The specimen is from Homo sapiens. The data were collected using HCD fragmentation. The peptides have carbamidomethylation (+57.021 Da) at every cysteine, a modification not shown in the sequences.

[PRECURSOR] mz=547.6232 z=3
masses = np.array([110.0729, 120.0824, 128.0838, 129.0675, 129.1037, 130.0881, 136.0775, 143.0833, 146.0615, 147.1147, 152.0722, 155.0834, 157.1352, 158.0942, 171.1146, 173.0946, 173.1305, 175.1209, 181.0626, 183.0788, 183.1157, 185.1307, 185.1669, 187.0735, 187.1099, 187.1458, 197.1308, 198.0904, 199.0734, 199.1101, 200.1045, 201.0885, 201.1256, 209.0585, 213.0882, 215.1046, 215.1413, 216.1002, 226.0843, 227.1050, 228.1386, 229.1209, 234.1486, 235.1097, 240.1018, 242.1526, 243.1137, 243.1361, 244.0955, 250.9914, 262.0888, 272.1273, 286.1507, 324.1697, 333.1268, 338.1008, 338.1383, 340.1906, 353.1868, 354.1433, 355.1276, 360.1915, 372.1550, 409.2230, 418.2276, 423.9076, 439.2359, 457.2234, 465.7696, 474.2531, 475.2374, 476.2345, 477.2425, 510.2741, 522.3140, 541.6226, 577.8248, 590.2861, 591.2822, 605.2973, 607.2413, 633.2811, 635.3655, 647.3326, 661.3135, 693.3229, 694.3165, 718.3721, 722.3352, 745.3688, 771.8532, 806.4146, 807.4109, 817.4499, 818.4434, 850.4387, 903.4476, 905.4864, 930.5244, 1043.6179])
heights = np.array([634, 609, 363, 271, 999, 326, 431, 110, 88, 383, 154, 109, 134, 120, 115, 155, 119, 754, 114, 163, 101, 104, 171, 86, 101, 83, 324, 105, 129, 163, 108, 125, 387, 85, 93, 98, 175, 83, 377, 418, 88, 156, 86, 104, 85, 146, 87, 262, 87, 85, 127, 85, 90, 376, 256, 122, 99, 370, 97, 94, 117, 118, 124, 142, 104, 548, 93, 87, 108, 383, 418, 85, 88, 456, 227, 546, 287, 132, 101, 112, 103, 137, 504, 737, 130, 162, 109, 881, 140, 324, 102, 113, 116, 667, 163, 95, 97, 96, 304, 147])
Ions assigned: immonium H 110.0729, immonium Y 136.0775, y1-NH3 158.0942, y1 175.1209, b2-NH3 226.0843, b2 243.1137, y5²⁺ 324.1697, internal PEL 340.1906, b3-H2O 354.1433, b3-NH3 355.1276, b3 372.1550, y7²⁺ 409.2230, y11³⁺ 423.9076, y3 439.2359, y8²⁺ 465.7696, y4 510.2741, y9²⁺ 522.3140, prec-H2O³⁺ 541.6226, y10-H2O²⁺ 577.8248, y11²⁺ 635.3655, y5 647.3326, b6-H2O 693.3229, b6-NH3 694.3165, y6 718.3721, b7-H2O 806.4146, b7-H2O+i 807.4109, b8-H2O 905.4864, y8 930.5244, y9 1043.6179
Proposed sequence: QNEPELLVAHAYTR
Assignment confidence: 99%
Mods: none
Elemental formula: C72H113N21O23
Monoisotopic mass: 1639.8318 Da
Mass error: +9.7 ppm
Intensity explained: 42%
Protein: Heme oxygenase 2 (HMOX2, P30519)
Order not shown by the fragments: Q1-N2, P4-E5, Y12-T13